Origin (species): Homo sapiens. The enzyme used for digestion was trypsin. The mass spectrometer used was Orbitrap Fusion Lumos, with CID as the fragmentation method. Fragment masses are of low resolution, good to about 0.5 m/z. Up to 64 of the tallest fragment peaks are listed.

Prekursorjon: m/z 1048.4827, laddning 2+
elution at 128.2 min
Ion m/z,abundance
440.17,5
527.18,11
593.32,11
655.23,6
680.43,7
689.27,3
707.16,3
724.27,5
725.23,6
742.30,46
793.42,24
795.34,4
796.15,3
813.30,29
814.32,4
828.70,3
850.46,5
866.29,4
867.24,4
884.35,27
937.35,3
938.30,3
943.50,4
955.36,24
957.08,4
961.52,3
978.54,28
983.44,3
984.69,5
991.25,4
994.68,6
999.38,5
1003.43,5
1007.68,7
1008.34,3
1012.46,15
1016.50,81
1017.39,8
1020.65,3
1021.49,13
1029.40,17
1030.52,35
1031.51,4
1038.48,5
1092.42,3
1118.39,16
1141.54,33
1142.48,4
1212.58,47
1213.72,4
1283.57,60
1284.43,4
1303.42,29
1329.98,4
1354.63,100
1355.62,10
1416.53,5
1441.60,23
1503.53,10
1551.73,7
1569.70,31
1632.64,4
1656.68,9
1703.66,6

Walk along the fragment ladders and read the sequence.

A neutral mass of 2094.951 Da follows from the precursor at m/z 1048.4827 with charge 2+.

y ions in order from the C-terminus, measured from water plus a proton (19.018):
y? 440.17: +421.15 = an unassigned stretch
y? 527.18: +87.01 = S
y? 655.23: +128.05 = Q
y? 742.30: +87.07 = S
y? 813.30: +71.00 = A
y? 884.35: +71.05 = A
y? 955.36: +71.01 = A
y? 1118.39: +163.03 = Y
y? 1303.42: +185.03 = a gap that may be A + N, or G + Q (this step gives no order)
y? 1416.53: +113.11 = L/I
y? 1503.53: +87.00 = S
y? 1632.64: +129.11 = E
y? 1703.66: +71.02 = A
Taking the last y ion from MH+ leaves 392.30 = Y with the terminal +229.16

b series, reading in from the N-terminus, initial value a proton (1.007):
b? 593.32: +592.31 = an unassigned stretch
b? 680.43: +87.11 = S
b? 793.42: +112.99 = L/I
b? 850.46: +57.04 = G
b? 978.54: +128.08 = Q
b? 1141.54: +163.00 = Y
b? 1212.58: +71.04 = A
b? 1283.57: +70.99 = A
b? 1354.63: +71.06 = A
b? 1441.60: +86.97 = S
b? 1569.70: +128.10 = Q
b? 1656.68: +86.98 = S
The whole peptide (MH+ - H2O) lies 421.27 above the last b ion, matching an unassigned stretch

Combined: [TMT6plex]-YAESLGQYAAASQS<421.15>. These steps give only the mass of each gap. Leu and Ile weigh the same, so both are written L.

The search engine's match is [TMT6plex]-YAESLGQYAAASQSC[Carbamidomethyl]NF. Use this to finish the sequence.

421.15 = C[Carbamidomethyl]NF (calculated 421.142)
Whole peptide: calculated 2094.952 Da, measured 2094.951.

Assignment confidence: 99%
Fragment ions:
b11	1354.63
b10	1283.57
b9	1212.58
y6	742.30
b8	1141.54
b13	1569.70
y12	1303.42
y7	813.30
b7	978.54
y8	884.35
b5	793.42
y9	955.36
b12	1441.60
y10	1118.39
y4	527.18
b3	593.32
y14	1503.53
b11 isotope	1355.62
b14	1656.68
b13-H2O	1551.73
b4	680.43
y5	655.23
y6-NH3	725.23
y16	1703.66
y13	1416.53
b6	850.46
y6-H2O	724.27
y3	440.17
y7-H2O	795.34
y15	1632.64
b10 isotope	1284.43
b8 isotope	1142.48
y8-H2O	866.29
y7 isotope	814.32
b9 isotope	1213.72
b7-NH3	961.52
y9-H2O	937.35